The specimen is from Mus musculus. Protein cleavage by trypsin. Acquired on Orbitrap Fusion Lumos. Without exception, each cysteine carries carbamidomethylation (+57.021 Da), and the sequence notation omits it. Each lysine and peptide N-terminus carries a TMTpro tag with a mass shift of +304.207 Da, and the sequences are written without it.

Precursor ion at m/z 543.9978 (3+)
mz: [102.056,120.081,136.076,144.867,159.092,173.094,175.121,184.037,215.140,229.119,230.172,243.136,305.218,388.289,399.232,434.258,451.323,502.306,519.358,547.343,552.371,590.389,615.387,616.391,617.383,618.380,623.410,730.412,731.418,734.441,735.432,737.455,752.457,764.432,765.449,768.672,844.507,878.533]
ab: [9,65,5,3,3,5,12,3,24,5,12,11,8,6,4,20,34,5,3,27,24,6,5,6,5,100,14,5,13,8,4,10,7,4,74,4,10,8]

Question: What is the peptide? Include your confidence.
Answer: ELAFLEATK
Certainty: 0.99

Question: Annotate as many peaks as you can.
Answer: {"Imm-E": 102.056, "Imm-F": 120.081, "int AT": 173.094, "int LE-CO": 215.140, "int LE": 243.136, "tag ion": 305.218, "b1+": 434.258, "y1+": 451.323, "b2+": 547.343, "y2+": 552.371, "a3+": 590.389, "b3+": 618.380, "y3+": 623.410, "y4-H2O+": 734.441, "a4+": 737.455, "y4+": 752.457, "b4+": 765.449, "b5+": 878.533}

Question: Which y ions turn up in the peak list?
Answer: y1, y2, y3 and y4.

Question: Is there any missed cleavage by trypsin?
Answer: Count: 0.

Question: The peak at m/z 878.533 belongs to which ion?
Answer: The ion b5+ accounts for m/z 878.533: the first 5 residues (ELAFL), charge 1+.